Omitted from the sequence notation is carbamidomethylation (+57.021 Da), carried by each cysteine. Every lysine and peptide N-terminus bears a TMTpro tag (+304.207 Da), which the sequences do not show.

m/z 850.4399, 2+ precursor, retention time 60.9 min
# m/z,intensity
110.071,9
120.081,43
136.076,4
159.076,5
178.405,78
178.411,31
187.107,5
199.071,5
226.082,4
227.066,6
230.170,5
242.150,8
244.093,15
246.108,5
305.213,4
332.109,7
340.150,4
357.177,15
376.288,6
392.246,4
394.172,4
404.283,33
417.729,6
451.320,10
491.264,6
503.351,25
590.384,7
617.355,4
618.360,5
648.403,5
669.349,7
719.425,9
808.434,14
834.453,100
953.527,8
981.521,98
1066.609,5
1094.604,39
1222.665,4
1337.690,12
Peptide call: VVSEDFLQDVSAS
Certainty: 99%
Share of listed intensity explained: 68%; Protein's organism: Homo sapiens; Observed mass: 1698.865 Da
Fragment annotation: [(834.453, "b5"), (981.521, "b6"), (120.081, "immonium F"), (1094.604, "b7"), (404.283, "b1"), (503.351, "b2"), (357.177, "int. LQD"), (244.093, "int. QD"), (1337.690, "b9"), (719.425, "b4"), (242.150, "int. LQ"), (953.527, "a6"), (590.384, "b3"), (332.109, "int. SED"), (376.288, "a1"), (1066.609, "a7"), (246.108, "y3-H2O"), (187.107, "int. VS"), (159.076, "y2-H2O"), (1222.665, "b8"), (305.213, "cleaved tag")]

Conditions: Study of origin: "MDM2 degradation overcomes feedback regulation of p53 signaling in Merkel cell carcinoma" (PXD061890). The sample under study is from Homo sapiens. Enzymatic digestion was performed using trypsin. The fragmentation method was HCD, and the measurements were made on Orbitrap Fusion Lumos.